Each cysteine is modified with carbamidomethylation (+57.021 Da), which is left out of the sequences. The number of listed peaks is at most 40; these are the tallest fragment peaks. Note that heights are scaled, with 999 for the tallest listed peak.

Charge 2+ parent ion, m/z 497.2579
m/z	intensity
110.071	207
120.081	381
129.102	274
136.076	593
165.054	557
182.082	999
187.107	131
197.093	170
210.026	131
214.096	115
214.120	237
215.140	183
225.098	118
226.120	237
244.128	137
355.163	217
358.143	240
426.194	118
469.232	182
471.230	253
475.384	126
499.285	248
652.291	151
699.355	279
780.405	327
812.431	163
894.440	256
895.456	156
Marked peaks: 136.076 Y immonium, 182.082 y1, 197.093 b2-NH3, 214.120 b2, 358.143 internal PME, 471.230 internal PMEL, 652.291 y5, 699.355 b6, 780.405 y6, 812.431 b7, 894.440 y7
Candidate peptides:
1. VNKPMELY - 0.99
PTMs: none | Formula: C45H72N10O13S | Calculated mass: 992.5001 Da | Error: +1.1 ppm | Matched intensity: 51% | Bonds covered: 5 of 7 | Source protein: E3 ubiquitin-protein ligase RING2 (RNF2, Q99496) | Species: Homo sapiens | Neutral mass: 992.501 Da

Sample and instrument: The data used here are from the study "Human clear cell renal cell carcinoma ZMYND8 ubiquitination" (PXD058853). Organism of origin: Homo sapiens. Proteins were proteolysed with trypsin. Which instrument? LTQ Orbitrap Elite. Processing: isotope clusters collapsed and converted to charge 1; other peaks left as measured.